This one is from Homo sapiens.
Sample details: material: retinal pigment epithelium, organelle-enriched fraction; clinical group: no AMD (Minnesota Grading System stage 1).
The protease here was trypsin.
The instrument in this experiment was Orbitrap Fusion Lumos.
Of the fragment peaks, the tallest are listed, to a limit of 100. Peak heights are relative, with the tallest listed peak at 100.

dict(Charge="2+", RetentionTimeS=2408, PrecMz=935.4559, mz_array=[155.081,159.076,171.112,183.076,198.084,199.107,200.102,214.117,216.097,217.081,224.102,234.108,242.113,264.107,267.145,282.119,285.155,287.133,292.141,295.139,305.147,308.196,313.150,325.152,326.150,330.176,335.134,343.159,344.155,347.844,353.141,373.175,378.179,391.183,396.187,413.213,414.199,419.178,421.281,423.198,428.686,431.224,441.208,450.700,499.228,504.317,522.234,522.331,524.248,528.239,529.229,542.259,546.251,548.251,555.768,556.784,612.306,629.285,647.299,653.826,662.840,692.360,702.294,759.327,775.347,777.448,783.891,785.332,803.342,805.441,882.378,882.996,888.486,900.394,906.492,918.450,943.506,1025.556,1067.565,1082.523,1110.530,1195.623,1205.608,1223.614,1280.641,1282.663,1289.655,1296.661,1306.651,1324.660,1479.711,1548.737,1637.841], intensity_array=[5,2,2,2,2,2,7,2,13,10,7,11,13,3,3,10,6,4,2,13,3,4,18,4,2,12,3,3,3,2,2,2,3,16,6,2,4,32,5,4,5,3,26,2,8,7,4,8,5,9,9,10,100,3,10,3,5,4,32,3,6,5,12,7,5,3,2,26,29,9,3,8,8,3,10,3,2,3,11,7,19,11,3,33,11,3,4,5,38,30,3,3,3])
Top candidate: SGHHPGETPPLITPGSAQS
ID confidence: very strong
Alternative assignments: n/a
Precursor error: -2.4 ppm | From protein: FXYD domain-containing ion transport regulator 3 (FXYD3, Q14802)
Fragment annotation: 234.108: y2; 305.147: y3; 546.251: y6; 647.299: y7; 1067.565: y11; 282.119: b3; 419.178: b4; 702.294: b7; 803.342: b8; 900.394: b9; 450.700: b9²⁺; 499.228: b10²⁺; 1110.530: b11; 555.768: b11²⁺; 1223.614: b12; 612.306: b12²⁺; 1324.660: b13; 662.840: b13²⁺; 216.097: y2-H2O; 217.081: y2-NH3; 287.133: y3-H2O; 528.239: y6-H2O; 529.229: y6-NH3; 629.285: y7-H2O; 1280.641: y13-NH3; 264.107: b3-H2O; 785.332: b8-H2O; 882.378: b9-H2O; 1205.608: b12-H2O; 1306.651: b13-H2O; 653.826: b13-H2O²⁺; 391.183: a4; 775.347: a8; 1195.623: a12; 1296.661: a13; 155.081: int PG; 159.076: int SA; 171.112: int TP-CO; 199.107: int TP; 200.102: int AQ; 224.102: int PGS-H2O; 242.113: int PGS; 292.141: int HPG; 308.196: int PPL; 313.150: int PGSA; 343.159: int TPGS; 344.155: int GSAQ; 421.281: int PPLI; 441.208: int PGSAQ; 522.331: int PPLIT